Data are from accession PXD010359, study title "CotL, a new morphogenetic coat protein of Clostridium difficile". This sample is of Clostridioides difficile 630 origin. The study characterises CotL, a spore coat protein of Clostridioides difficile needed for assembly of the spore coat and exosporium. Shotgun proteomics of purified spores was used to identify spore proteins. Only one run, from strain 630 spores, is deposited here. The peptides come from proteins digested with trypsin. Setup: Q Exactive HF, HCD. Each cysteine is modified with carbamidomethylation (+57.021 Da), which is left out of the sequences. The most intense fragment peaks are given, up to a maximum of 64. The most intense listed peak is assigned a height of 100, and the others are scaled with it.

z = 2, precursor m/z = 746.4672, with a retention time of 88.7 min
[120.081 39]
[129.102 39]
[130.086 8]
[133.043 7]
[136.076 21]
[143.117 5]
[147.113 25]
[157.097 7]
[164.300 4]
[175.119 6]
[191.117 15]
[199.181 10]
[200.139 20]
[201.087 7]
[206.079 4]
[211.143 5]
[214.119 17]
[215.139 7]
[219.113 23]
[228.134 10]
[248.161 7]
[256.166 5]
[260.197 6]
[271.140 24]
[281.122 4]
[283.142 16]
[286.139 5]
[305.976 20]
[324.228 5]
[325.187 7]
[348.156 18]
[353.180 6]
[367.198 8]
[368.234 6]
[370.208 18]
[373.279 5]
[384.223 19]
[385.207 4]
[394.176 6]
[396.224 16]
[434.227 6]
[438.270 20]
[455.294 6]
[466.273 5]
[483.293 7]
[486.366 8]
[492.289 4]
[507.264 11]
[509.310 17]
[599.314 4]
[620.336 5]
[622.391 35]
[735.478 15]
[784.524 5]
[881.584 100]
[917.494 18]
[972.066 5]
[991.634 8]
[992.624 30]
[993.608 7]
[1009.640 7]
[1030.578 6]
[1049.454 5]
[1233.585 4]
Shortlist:
  VGVNIQPGQILLIK, high, 99%
Modified residues: none | Calculated monoisotopic mass: 1490.9184 Da | Error: +0.9 ppm | Matched intensity: 45% | Bond coverage: 10 of 13 | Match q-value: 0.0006
Peak annotations: 129.102 [a2]; 130.086 [y1-NH3]; 147.113 [y1]; 157.097 [b2]; 256.166 [b3]; 260.197 [y2]; 271.140 [internal GVN]; 283.142 [internal QPG]; 353.180 [b4-NH3]; 370.208 [b4]; 373.279 [y3]; 384.223 [internal GVNI]; 396.224 [internal IQPG]; 483.293 [b5]; 486.366 [y4]; 509.310 [internal PGQIL]; 622.391 [internal PGQILL]; 784.524 [y7]; 881.584 [y8]; 1009.640 [y9]